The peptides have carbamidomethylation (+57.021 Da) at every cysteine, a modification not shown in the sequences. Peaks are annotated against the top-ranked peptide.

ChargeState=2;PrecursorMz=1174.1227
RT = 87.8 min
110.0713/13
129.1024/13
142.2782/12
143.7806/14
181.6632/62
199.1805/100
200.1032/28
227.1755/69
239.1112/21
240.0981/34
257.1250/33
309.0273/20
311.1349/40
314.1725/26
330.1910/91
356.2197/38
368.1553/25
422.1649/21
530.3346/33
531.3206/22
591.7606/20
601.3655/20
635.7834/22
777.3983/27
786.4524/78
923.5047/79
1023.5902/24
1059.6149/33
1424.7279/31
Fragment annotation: a2 (199.1805), y10 (923.5047), y9 (786.4524), b2 (227.1755), b3 (356.2197), y6 (530.3346), int. QQ (257.1250), b13 (1424.7279), int. AQ (200.1032), int. LEA (314.1725), y7 (601.3655), y1-H2O (129.1024), H immonium (110.0713)
Ranking:
  LLEAQQQLANSEVHGQAGGGLVK [90%]
Modified residues: none; Molecular formula: C100H167N31O34; Monoisotopic mass: 2346.2292 Da; Mass error: +0.7 ppm; Explained intensity: 54%; Cleavages seen: 6 of 22; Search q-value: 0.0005; Neutral mass: 2346.231 Da; Order taken from the database: A4-V13, G15-Q16, G18-K23

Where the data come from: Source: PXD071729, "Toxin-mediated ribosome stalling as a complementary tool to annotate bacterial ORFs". The sample analysed here came from Mycobacterium tuberculosis H37Rv. Cultures induced with anhydrotetracycline 36 h, labelled with azidohomoalanine 12 h; newly synthesized proteins captured on alkyne click-chemistry resin, on-column trypsin digestion; label-free LC-MS/MS on Orbitrap Eclipse. The digestion used trypsin. Spectrometer: Orbitrap Eclipse.